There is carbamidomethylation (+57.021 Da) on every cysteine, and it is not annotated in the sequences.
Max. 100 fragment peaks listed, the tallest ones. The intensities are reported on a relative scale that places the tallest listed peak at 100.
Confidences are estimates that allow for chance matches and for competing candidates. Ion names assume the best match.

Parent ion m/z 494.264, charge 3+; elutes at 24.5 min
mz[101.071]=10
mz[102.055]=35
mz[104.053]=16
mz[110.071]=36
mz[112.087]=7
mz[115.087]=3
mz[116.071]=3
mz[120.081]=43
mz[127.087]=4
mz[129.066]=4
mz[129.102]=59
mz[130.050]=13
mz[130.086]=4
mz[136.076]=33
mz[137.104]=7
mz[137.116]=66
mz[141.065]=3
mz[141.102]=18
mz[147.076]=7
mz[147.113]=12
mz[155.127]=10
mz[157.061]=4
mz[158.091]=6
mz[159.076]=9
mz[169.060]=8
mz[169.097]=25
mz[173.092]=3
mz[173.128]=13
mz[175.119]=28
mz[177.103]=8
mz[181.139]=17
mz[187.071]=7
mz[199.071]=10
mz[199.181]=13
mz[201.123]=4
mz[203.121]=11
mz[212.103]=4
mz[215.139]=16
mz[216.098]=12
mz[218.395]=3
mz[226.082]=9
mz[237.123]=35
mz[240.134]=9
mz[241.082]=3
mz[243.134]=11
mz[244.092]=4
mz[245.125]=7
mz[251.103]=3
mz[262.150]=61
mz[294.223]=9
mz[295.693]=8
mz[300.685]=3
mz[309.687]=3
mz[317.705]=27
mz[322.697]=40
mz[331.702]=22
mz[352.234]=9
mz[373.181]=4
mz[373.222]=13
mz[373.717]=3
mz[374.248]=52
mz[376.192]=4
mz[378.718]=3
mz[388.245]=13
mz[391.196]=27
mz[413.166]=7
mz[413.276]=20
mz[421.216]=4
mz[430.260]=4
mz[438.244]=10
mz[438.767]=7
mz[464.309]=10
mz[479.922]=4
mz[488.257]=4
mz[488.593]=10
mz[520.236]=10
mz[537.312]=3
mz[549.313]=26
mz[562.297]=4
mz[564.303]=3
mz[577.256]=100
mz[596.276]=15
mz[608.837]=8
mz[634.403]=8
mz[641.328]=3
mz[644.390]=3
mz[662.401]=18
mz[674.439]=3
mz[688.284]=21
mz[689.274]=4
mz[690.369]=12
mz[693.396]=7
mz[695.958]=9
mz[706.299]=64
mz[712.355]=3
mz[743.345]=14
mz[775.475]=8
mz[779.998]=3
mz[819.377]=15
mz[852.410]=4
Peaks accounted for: 175.119 is y1 +R, 262.150 is y2 +S, 391.196 is y3 +E, 520.236 is y4 +E, 577.256 is y5 +G, 706.299 is y6 +E, 819.377 is y7 +L, 608.837 is y10^2+ +RKL, 690.369 is y11^2+ +Y, 421.216 is b3 +TYR, 549.313 is b4 +K, 662.401 is b5 +L, 331.702 is b5^2+, 775.475 is b6 +L, 388.245 is b6^2+, 158.091 is y1-NH3, 245.125 is y2-NH3, 373.181 is y3-H2O, 688.284 is y6-H2O, 689.274 is y6-NH3, 644.390 is b5-H2O, 322.697 is b5-H2O^2+, 237.123 is a2, 634.403 is a5, 488.257 is precursor-H2O^3+, 488.593 is precursor-NH3^3+, 159.076 is internal-EG-CO, 169.060 is internal-EG-H2O, 187.071 is internal-EG, 215.139 is internal-LE-CO, 243.134 is internal-LE, 102.055 is imm. E, 112.087 is imm. R-NH3, 136.076 is imm. Y
Candidates, best first: {"TYRKLLEGEESR": "99%"}
Modifications: none; Backbone bonds with an ion: 11 of 11

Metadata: The sample comes from Homo sapiens. Sample conditions: strain: MCF-7; material: cell lysate; method: SILAC, Q Exactive; silac pair: MCF-7 vs MCF-7 control. Which fragmentation method? HCD.